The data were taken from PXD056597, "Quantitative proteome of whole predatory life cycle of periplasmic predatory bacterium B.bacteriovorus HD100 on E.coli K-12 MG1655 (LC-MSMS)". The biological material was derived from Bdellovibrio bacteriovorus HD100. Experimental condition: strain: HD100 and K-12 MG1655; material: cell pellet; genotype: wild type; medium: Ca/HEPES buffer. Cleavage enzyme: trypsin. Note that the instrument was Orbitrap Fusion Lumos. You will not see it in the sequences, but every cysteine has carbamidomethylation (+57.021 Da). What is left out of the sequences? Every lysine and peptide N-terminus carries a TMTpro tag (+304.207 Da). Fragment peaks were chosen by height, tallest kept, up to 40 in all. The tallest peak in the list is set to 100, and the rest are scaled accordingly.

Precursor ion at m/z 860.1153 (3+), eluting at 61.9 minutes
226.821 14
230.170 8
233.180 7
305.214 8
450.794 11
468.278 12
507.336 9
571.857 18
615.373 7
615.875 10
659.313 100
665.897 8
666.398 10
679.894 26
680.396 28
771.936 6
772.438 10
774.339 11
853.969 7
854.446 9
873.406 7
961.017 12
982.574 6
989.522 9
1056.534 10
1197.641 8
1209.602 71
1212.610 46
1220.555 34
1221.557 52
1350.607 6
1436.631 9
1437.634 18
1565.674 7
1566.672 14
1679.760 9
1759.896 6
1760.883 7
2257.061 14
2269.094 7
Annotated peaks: 305.214 cleaved tag, 450.794 b2(2+), 468.278 b1, 507.336 b3(2+), 571.857 b4(2+), 615.373 b5(2+), 615.875 b5(2+) M+1, 659.313 y5, 679.894 b6(2+), 680.396 b6(2+) M+1, 771.936 b8(2+), 772.438 b8(2+) M+1, 774.339 y6, 854.446 prec-17(3+), 873.406 y7, 1220.555 y10, 1221.557 y10 M+1, 1436.631 y12, 1565.674 y13
Potential peptides: {"YKIESEPSYVDGYYTR": 0.99}
Molecular formula: C106[13C]14H178N22[15N]4O36 | Precursor mass error: -0.3 ppm | Matched intensity: 56% | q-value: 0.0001 | Taxon: Bdellovibrio bacteriovorus | Order not fixed by the main ion series: P7-S8, G12-R16